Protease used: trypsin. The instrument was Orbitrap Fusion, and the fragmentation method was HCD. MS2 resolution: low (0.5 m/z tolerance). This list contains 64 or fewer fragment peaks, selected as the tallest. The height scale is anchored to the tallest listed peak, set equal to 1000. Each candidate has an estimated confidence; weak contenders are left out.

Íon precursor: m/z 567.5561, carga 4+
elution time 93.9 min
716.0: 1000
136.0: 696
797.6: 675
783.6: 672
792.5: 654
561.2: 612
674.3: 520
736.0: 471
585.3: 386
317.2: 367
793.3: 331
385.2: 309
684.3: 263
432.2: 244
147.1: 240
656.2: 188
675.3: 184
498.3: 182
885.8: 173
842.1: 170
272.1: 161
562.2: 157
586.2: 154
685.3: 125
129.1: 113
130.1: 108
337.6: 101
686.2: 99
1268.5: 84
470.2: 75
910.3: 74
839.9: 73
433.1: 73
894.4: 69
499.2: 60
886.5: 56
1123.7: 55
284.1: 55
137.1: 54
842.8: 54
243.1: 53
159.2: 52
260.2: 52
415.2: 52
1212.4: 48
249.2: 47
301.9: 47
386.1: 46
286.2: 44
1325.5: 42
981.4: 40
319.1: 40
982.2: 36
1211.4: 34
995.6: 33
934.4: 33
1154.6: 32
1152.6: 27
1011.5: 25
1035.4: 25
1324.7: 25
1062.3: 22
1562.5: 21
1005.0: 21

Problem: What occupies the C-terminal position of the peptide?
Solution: Lysine (K).

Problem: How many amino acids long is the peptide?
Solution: The peptide has 20 residues.

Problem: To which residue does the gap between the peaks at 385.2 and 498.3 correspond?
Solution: Taking the difference yields 113.1, in agreement with leucine or isoleucine (L/I), residue mass 113.1.

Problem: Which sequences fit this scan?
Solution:
#1 RDLLSVIGREFSGYIEDGLK: 99%

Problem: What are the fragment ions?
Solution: 129.1 [a1 or y1-H2O], 136.0 [imm Y], 147.1 [y1], 159.2 [y3²⁺], 243.1 [y2-NH3], 260.2 [y2], 272.1 [b2], 317.2 [y3], 337.6 [y6²⁺], 385.2 [b3], 386.1 [b3 13C], 415.2 [y4-NH3], 432.2 [y4], 433.1 [y4 13C], 498.3 [b4], 499.2 [b4 13C], 561.2 [y5], 562.2 [y5 13C], 585.3 [b5], 586.2 [b5 13C], 656.2 [y6-H2O], 674.3 [y6], 675.3 [y6 13C], 684.3 [b6], 685.3 [b6 13C], 716.0 [b13²⁺], 736.0 [y13²⁺], 783.6 [y14-H2O²⁺], 792.5 [y14²⁺], 797.6 [b14²⁺], 842.1 [y15²⁺], 885.8 [y16²⁺], 894.4 [y8], 981.4 [y9], 995.6 [b18-H2O²⁺], 1005.0 [b18²⁺]

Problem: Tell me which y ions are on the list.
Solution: y1, y2, y3, y4, y5, y6, y8, y9, y13, y14, y15 and y16.

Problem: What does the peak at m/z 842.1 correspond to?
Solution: The ion observed at m/z 842.1 is y15²⁺. It represents the last 15 residues (VIGREFSGYIEDGLK), charge 2+.

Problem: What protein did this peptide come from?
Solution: Annexin A7 (anxa7, Q92125), residues 413 to 432 (shared; other genes: 2).